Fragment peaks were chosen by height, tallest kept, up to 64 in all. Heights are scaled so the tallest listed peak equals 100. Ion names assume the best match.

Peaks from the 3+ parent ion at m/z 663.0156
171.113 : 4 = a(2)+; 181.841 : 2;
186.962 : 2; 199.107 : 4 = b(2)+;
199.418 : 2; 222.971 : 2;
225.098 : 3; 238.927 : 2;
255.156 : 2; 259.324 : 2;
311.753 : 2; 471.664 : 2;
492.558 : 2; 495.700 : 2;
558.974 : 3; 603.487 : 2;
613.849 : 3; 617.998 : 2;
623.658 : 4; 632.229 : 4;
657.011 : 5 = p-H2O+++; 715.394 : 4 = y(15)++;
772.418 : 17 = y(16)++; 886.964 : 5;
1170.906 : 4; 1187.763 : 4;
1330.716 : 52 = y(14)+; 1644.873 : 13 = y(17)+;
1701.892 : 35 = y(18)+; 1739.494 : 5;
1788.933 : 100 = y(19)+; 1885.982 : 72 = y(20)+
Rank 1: TPSGTNVGSSGRSPSKAVAAR (prob. 0.90)
PTMs: none | Molecular formula: C80H139N29O30 | Calculated mass: 1986.0243 Da | Precursor error: +0.4 ppm | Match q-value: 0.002 | From protein: Protein transport protein Sec61 subunit beta (SEC61B, P60468) | Organism: Homo sapiens | Observed mass: 1986.025 Da | Residues whose order the peaks leave open: G8-R21

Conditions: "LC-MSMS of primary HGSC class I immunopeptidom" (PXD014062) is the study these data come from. Sample origin: Homo sapiens. Sample conditions: material: ovarian tumor tissue; clinical group: high-grade serous ovarian carcinoma; extract: MHC class I immunoprecipitated peptides (W6/32). The samples were not digested with a protease. Instrument of acquisition: Q Exactive HF.